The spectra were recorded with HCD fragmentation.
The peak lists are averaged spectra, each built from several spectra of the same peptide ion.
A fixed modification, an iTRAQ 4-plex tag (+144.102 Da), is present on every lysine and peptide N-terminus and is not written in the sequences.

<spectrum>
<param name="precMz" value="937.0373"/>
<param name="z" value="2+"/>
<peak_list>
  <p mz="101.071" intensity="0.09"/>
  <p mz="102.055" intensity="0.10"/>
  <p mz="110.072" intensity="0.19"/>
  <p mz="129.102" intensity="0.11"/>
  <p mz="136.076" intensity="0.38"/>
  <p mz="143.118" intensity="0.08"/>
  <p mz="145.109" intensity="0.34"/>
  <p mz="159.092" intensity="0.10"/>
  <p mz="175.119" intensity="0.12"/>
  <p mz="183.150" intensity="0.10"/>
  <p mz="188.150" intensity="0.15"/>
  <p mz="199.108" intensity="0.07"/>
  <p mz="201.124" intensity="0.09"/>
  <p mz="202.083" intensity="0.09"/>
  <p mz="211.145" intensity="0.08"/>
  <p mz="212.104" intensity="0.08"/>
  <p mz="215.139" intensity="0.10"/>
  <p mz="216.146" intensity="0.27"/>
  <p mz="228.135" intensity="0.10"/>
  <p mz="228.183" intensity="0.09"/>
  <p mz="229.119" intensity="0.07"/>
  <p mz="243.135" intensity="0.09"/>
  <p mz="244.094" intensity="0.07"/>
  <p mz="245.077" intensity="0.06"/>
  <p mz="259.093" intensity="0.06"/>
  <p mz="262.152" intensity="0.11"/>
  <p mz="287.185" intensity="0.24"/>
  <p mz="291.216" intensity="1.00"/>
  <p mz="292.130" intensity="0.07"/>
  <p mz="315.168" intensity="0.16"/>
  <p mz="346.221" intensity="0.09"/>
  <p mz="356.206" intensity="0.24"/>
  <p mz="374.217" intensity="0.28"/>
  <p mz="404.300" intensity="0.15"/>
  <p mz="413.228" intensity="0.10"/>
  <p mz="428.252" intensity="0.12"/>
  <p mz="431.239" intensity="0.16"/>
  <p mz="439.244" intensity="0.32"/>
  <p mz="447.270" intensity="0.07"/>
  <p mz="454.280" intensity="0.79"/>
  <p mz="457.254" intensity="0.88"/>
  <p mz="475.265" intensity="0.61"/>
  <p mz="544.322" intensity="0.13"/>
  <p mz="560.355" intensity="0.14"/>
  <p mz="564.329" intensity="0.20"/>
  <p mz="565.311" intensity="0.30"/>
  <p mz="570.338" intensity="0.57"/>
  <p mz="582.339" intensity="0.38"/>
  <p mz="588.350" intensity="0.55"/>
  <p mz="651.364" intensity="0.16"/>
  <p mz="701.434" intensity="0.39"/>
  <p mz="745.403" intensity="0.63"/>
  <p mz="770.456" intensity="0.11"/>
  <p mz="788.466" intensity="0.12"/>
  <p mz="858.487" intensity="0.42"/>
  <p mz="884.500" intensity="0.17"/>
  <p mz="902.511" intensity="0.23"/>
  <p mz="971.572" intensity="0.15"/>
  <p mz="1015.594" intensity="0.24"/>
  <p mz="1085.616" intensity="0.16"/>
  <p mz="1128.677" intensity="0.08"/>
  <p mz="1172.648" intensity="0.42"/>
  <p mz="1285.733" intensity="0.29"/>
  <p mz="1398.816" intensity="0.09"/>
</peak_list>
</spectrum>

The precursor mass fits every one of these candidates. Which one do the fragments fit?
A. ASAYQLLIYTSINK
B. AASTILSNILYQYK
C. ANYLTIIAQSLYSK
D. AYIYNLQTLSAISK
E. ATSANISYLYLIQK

Option B, AASTILSNILYQYK. How many b and y ions does each candidate match? 3 for A, 20 for B, 2 for C, 2 for D and 4 for E.

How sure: 99%
Assignments:
291.216,y(1)
454.280,y(2)
582.339,y(3)
745.403,y(4)
858.487,y(5)
971.572,y(6)
1085.616,y(7)
1172.648,y(8)
1285.733,y(9)
1398.816,y(10)
216.146,b(1)
287.185,b(2)
374.217,b(3)
475.265,b(4)
588.350,b(5)
701.434,b(6)
788.466,b(7)
902.511,b(8)
1015.594,b(9)
1128.677,b(10)
564.329,y(3)-18
565.311,y(3)-17
356.206,b(3)-18
457.254,b(4)-18
570.338,b(5)-18
770.456,b(7)-18
884.500,b(8)-18
188.150,a(1)
346.221,a(3)
447.270,a(4)
560.355,a(5)
201.124,LS internal
202.083,SN internal
215.139,TI internal
228.135,NI internal
292.130,YQ internal
315.168,LSN internal
428.252,ILSN internal
101.071,imm. Q
136.076,imm. Y
145.109,tag ion